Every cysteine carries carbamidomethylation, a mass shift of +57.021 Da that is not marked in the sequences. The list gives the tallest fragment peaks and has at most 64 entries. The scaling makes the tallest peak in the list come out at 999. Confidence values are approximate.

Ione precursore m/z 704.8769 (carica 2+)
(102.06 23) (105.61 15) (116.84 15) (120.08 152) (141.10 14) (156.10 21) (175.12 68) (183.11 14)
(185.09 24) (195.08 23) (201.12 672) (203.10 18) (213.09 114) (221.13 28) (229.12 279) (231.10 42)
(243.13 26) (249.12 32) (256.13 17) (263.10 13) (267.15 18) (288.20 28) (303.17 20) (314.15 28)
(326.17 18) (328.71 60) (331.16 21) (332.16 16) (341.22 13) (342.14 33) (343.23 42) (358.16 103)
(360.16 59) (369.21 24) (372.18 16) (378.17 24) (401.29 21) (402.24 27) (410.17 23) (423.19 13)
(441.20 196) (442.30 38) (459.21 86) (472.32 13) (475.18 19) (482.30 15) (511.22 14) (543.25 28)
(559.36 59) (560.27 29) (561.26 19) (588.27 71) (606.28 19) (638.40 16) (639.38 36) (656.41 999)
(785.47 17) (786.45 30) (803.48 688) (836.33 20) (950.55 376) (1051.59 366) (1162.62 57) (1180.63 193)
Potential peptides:
1. DIETFFPSAILR, probability 99%
PTMs: none
Formula: C66H101N15O19
Calculated mass: 1407.7398 Da
Error: -0.4 ppm
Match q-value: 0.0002
Taxon: Segatella baroniae
Precursor neutral mass: 1407.739 Da
Assignments:
(102.06 23) [immonium E] (105.61 15) [?] (116.84 15) [?] (120.08 152) [immonium F] (141.10 14) [?] (156.10 21) [?] (175.12 68) [y1] (183.11 14) [?]
(185.09 24) [PS internal] (195.08 23) [?] (201.12 672) [a2] (203.10 18) [ET-CO internal] (213.09 114) [ET-H2O internal] (221.13 28) [TF-CO internal] (229.12 279) [b2] (231.10 42) [ET internal]
(243.13 26) [IE internal] (249.12 32) [TF internal] (256.13 17) [PSA internal] (263.10 13) [?] (267.15 18) [?] (288.20 28) [y2] (303.17 20) [?] (314.15 28) [FPS-H2O internal]
(326.17 18) [?] (328.71 60) [y6^2] (331.16 21) [?] (332.16 16) [FPS internal] (341.22 13) [?] (342.14 33) [?] (343.23 42) [?] (358.16 103) [b3]
(360.16 59) [ETF-H2O internal] (369.21 24) [PSAI internal] (372.18 16) [?] (378.17 24) [ETF internal] (401.29 21) [y3] (402.24 27) [y7^2] (410.17 23) [?] (423.19 13) [?]
(441.20 196) [b4-H2O] (442.30 38) [?] (459.21 86) [b4] (472.32 13) [y4] (475.18 19) [?] (482.30 15) [PSAIL internal] (511.22 14) [?] (543.25 28) [?]
(559.36 59) [y5] (560.27 29) [?] (561.26 19) [?] (588.27 71) [b5-H2O] (606.28 19) [b5] (638.40 16) [y6-H2O] (639.38 36) [y6-NH3] (656.41 999) [y6]
(785.47 17) [y7-H2O] (786.45 30) [y7-NH3] (803.48 688) [y7] (836.33 20) [?] (950.55 376) [y8] (1051.59 366) [y9] (1162.62 57) [y10-H2O] (1180.63 193) [y10]

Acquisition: The sample comes from Segatella baroniae B14. Proteins were proteolysed with trypsin. Which instrument and fragmentation? Q Exactive HF and HCD.